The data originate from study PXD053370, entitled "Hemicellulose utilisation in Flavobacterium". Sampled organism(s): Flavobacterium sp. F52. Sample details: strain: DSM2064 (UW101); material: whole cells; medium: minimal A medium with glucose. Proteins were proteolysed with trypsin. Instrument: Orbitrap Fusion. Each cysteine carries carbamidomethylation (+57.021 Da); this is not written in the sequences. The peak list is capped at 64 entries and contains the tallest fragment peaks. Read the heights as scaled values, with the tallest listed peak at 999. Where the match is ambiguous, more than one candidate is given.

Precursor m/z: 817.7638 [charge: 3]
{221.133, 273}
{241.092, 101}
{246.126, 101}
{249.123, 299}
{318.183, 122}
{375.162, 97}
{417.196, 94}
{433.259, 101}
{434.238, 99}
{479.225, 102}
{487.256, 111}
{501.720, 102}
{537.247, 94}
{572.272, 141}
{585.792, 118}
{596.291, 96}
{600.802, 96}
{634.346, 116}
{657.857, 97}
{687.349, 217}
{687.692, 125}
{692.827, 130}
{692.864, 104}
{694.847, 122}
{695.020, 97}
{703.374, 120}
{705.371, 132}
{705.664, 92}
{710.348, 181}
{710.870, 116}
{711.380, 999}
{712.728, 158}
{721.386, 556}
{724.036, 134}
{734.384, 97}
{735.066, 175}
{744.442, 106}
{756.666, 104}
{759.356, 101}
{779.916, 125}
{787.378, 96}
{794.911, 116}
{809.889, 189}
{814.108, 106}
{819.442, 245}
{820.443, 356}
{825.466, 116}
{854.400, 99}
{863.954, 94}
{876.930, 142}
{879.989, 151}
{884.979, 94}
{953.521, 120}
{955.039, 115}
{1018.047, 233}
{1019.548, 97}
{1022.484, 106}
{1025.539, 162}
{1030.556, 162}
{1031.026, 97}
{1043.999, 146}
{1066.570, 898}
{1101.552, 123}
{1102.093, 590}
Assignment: TFAPEFLNRIDDVIVFNALEK [90%]
Molecular formula: C114H175N27O33
Explained intensity: 40%
Observed mass: 2450.270 Da
Identified fragments:
{221.133, 273} ?
{241.092, 101} ?
{246.126, 101} ?
{249.123, 299} b2
{318.183, 122} ?
{375.162, 97} ?
{417.196, 94} ?
{433.259, 101} ?
{434.238, 99} ?
{479.225, 102} ?
{487.256, 111} internal PEFL
{501.720, 102} ?
{537.247, 94} ?
{572.272, 141} ?
{585.792, 118} ?
{596.291, 96} ?
{600.802, 96} ?
{634.346, 116} ?
{657.857, 97} ?
{687.349, 217} ?
{687.692, 125} ?
{692.827, 130} ?
{692.864, 104} ?
{694.847, 122} ?
{695.020, 97} ?
{703.374, 120} y6-H2O
{705.371, 132} ?
{705.664, 92} ?
{710.348, 181} b12++
{710.870, 116} ?
{711.380, 999} y18+++
{712.728, 158} ?
{721.386, 556} y6
{724.036, 134} ?
{734.384, 97} ?
{735.066, 175} y19+++
{744.442, 106} ?
{756.666, 104} ?
{759.356, 101} ?
{779.916, 125} ?
{787.378, 96} ?
{794.911, 116} ?
{809.889, 189} ?
{814.108, 106} ?
{819.442, 245} ?
{820.443, 356} ?
{825.466, 116} ?
{854.400, 99} ?
{863.954, 94} ?
{876.930, 142} ?
{879.989, 151} y15++
{884.979, 94} ?
{953.521, 120} y16++
{955.039, 115} ?
{1018.047, 233} y17++
{1019.548, 97} ?
{1022.484, 106} ?
{1025.539, 162} ?
{1030.556, 162} ?
{1031.026, 97} ?
{1043.999, 146} ?
{1066.570, 898} y18++
{1101.552, 123} ?
{1102.093, 590} y19++